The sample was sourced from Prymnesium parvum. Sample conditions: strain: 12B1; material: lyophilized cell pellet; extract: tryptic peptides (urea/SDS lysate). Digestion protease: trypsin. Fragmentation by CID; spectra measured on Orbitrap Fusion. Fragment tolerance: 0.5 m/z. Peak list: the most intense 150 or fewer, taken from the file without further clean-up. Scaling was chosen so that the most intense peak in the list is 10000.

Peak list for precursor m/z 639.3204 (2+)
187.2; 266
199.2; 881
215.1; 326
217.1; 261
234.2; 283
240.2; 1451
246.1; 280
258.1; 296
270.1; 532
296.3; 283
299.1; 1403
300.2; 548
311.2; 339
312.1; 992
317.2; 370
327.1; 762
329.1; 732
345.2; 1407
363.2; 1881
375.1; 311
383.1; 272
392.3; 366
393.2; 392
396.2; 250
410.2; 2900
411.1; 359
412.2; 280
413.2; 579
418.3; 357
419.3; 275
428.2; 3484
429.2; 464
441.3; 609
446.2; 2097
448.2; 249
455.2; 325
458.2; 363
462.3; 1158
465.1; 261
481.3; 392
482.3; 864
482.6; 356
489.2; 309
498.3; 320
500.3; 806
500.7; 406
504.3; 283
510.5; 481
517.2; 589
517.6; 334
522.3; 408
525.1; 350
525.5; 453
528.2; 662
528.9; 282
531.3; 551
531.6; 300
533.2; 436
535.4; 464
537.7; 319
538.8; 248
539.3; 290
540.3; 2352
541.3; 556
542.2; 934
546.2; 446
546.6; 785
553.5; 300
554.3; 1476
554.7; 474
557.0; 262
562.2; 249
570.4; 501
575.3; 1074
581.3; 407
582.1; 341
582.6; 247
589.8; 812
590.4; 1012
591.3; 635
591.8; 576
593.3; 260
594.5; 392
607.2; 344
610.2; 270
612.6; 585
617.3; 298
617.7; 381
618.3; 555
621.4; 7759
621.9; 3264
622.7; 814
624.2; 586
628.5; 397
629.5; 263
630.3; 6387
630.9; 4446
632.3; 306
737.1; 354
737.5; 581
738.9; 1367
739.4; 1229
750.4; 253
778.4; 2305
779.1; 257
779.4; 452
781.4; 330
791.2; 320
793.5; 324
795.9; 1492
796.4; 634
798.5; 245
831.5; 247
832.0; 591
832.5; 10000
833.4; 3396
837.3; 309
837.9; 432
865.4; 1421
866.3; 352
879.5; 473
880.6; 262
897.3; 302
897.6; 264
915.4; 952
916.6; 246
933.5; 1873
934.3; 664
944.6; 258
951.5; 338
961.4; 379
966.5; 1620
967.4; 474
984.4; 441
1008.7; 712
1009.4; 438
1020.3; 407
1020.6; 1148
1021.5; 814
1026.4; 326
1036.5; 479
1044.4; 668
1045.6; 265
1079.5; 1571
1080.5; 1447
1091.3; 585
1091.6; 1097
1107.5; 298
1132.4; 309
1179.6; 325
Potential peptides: {"VSASTPC(cam)LVESK": 0.99}
Modifications: carbamidomethylation on C7
Elemental formula: C53H92N14O20S
Mass error: -5.5 ppm
Intensity explained: 33%
Cleavages seen: 9 of 11
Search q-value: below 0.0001
Source protein: NADPH-dependent 7-cyano-7-deazaguanine reductase N-terminal domain-containing protein (AB1Y20_001889, A0AB34J910)
Location: 78-89
Taxon: Prymnesium parvum
Order not shown by the fragments: P6-C7, S11-K12
Assigned peaks:
mz,ion
234.2,y2
363.2,y3
462.3,y4
575.3,y5
832.5,y7
933.5,y8
1020.6,y9
1091.6,y10
589.8,y11^2
187.2,b2
258.1,b3
345.2,b4
446.2,b5
915.4,b9
217.1,y2-17
240.2,b3-18
428.2,b5-18
798.5,b8-18
317.2,a4
630.3,precursor-18^2
429.2,b5-18 isotope
833.4,y7 isotope
1021.5,y9 isotope